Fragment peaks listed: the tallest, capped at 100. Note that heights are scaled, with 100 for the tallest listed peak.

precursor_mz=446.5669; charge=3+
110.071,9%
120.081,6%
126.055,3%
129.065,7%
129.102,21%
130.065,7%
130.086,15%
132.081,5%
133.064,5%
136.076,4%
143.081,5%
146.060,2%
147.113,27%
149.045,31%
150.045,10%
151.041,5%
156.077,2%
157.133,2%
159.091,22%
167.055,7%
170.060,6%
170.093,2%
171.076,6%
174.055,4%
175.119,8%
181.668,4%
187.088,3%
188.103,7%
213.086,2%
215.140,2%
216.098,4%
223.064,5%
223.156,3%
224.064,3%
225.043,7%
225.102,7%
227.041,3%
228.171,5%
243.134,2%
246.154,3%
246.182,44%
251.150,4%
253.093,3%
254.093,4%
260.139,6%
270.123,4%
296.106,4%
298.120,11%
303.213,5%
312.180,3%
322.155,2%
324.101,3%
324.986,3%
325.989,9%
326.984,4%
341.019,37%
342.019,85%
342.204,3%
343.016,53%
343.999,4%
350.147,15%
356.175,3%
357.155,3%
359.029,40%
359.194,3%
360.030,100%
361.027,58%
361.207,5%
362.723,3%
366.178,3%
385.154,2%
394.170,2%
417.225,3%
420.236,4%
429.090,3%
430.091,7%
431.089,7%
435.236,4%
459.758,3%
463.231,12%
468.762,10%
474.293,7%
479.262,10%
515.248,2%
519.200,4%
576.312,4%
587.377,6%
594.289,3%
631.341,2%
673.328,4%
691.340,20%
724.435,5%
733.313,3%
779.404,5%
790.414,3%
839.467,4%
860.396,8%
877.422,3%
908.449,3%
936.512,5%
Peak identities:
246.182 y2
147.113 y1
159.091 imm. W
129.102 y1-H2O
130.086 y1-NH3
468.762 y8++
110.071 imm. H
188.103 a2
474.293 y4
587.377 y5
936.512 y8
228.171 y2-H2O
361.207 y3
724.435 y6
839.467 y7
216.098 b2
420.236 y7++
362.723 y6++
459.758 y8-H2O++
733.313 b6-H2O
385.154 b3-NH3
Candidate: NTWPDHIIDVK (0.99)
PTMs: none; Bond coverage: 9 of 10; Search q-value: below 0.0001; Protein: Probable carboxylic ester hydrolase LipM (lipM, Q50681); Residues: 225-235; Precursor neutral mass: 1336.679 Da

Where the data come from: Species of origin: Mycobacterium tuberculosis H37Rv. Digested with trypsin. Recorded on Orbitrap Eclipse.